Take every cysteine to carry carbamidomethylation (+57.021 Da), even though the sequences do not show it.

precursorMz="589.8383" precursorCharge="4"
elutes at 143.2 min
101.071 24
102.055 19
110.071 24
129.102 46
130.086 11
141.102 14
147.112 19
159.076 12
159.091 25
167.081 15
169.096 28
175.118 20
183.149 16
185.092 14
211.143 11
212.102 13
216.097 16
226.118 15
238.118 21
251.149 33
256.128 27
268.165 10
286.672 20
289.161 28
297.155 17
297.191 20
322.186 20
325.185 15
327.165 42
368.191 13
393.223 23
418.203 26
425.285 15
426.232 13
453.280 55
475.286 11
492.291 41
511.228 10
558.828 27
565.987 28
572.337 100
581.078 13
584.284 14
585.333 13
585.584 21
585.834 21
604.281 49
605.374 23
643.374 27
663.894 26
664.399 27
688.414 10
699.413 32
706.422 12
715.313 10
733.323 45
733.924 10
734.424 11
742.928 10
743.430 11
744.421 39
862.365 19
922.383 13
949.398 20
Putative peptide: KGPAVPAKPAQAPLASQTAPSAAVK (90%)
Chemical formula: C105H178N30O31; Monoisotopic mass: 2355.3274 Da; Share of listed intensity explained: 56%; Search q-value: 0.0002; Measured neutral mass: 2355.324 Da; Order not shown by the fragments: K1-V5, P6-A12, P13-L14, S21-V24
Explained peaks:
101.071 24 (imm. Q)
102.055 19 (?)
110.071 24 (?)
129.102 46 (y1-H2O)
130.086 11 (y1-NH3)
141.102 14 (?)
147.112 19 (y1)
159.076 12 (?)
159.091 25 (?)
167.081 15 (?)
169.096 28 (b2-NH3)
175.118 20 (?)
183.149 16 (?)
185.092 14 (?)
211.143 11 (?)
212.102 13 (?)
216.097 16 (?)
226.118 15 (int(GPA))
238.118 21 (int(APS-H2O))
251.149 33 (?)
256.128 27 (int(APS))
268.165 10 (int(PAV))
286.672 20 (y6 2+)
289.161 28 (?)
297.155 17 (int(PAQ))
297.191 20 (int(PAK))
322.186 20 (?)
325.185 15 (int(GPAV))
327.165 42 (int(APSA))
368.191 13 (int(PAQA))
393.223 23 (?)
418.203 26 (?)
425.285 15 (a5)
426.232 13 (int(PSAAV))
453.280 55 (b5)
475.286 11 (y5)
492.291 41 (?)
511.228 10 (?)
558.828 27 (b12 2+)
565.987 28 (?)
572.337 100 (y6)
581.078 13 (?)
584.284 14 (?)
585.333 13 (parent-H2O 4+)
585.584 21 (parent-NH3 4+)
585.834 21 (parent-NH3 4+ 13C)
604.281 49 (?)
605.374 23 (?)
643.374 27 (y7)
663.894 26 (b14 2+)
664.399 27 (b14 2+ 13C)
688.414 10 (?)
699.413 32 (b15 2+)
706.422 12 (?)
715.313 10 (?)
733.323 45 (?)
733.924 10 (b16-H2O 2+)
734.424 11 (b16-H2O 2+ 13C)
742.928 10 (b16 2+)
743.430 11 (b16 2+ 13C)
744.421 39 (y8)
862.365 19 (?)
922.383 13 (?)
949.398 20 (?)
Apparently also in the isolation window: LHAAVLTNSEEWENR, 3+, precursor 590.29. Ions: y1 at 175.118 | b2 at 251.149 | y2 at 289.161 | b3 at 322.186 | b4 at 393.223 | y3 at 418.203 | b5 at 492.291 | y4 at 604.281 | b6 at 605.374 | b7 at 706.422 | y5 at 733.323 | y6 at 862.365 | y7 at 949.398

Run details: This sample is of Brugia malayi origin. The sample: material: whole worms; time: adult male; treatment: PNGase F deglycosylation in 18O water; extract: total tryptic peptides (no enrichment). Protease: trypsin. The spectra were recorded on Q Exactive.